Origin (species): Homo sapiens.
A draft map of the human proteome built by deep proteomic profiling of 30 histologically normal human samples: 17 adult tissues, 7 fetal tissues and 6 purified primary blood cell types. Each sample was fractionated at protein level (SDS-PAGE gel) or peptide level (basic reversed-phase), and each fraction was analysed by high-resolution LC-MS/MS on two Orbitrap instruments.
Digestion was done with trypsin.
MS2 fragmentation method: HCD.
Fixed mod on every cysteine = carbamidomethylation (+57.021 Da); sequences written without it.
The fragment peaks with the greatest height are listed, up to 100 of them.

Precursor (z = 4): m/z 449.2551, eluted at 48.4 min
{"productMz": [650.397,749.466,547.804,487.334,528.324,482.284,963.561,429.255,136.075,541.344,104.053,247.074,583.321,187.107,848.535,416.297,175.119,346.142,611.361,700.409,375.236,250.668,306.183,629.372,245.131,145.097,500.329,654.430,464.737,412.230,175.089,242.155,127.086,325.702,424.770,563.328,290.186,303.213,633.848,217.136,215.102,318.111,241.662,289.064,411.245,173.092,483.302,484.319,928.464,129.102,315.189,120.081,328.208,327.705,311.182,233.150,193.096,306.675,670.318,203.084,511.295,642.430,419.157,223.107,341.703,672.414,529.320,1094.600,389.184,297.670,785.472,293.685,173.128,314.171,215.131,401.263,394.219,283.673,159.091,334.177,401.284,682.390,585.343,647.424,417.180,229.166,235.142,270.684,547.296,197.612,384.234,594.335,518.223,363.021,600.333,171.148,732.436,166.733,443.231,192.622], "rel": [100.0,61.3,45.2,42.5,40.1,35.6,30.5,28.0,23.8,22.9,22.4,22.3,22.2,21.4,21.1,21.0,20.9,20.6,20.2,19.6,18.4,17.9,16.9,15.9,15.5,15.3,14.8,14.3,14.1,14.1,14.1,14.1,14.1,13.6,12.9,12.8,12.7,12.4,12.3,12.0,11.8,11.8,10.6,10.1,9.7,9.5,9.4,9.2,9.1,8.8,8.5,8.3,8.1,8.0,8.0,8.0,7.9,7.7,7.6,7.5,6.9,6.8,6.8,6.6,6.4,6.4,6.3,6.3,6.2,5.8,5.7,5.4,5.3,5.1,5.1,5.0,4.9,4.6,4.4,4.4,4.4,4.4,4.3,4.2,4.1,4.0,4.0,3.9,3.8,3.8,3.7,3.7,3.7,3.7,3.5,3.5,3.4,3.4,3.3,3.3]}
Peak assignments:
175.12 y1
303.21 y2
416.30 y3
487.33 y4
650.40 y5
325.70 y5++
749.47 y6
375.24 y6++
848.54 y7
424.77 y7++
963.56 y8
482.28 y8++
1094.60 y9
547.80 y9++
583.32 y10++
633.85 y11++
328.21 b2
429.26 b3
215.13 b3++
528.32 b4
629.37 b5
315.19 b5++
700.41 b6
732.44 y6-NH3
311.18 b2-NH3
411.25 b3-H2O
412.23 b3-NH3
511.30 b4-NH3
611.36 b5-H2O
306.18 b5-H2O++
306.68 b5-NH3++
341.70 b6-H2O++
928.46 b8-H2O
464.74 b8-H2O++
401.26 a3
500.33 a4
672.41 a6
145.10 TA-CO internal
173.09 TA internal
175.09 AM-CO internal
187.11 DV-CO internal
203.08 AM internal
215.10 DV internal
247.07 MD internal
314.17 DVV internal
318.11 AMD internal
334.18 VYA internal
346.14 MDV internal
417.18 AMDV internal
419.16 TAMD internal
104.05 Imm-M
136.08 Imm-Y
Putative peptide: [Carbamyl]-RKTVTAMDVVYALKR (almost certain, 99%)
Molecular formula: C78H136N24O22S
Monoisotopic mass: 1792.9982 Da
Precursor mass error: -3.8 ppm
Bond coverage: 13 of 14
Taxon: Homo sapiens
Observed mass: 1792.991 Da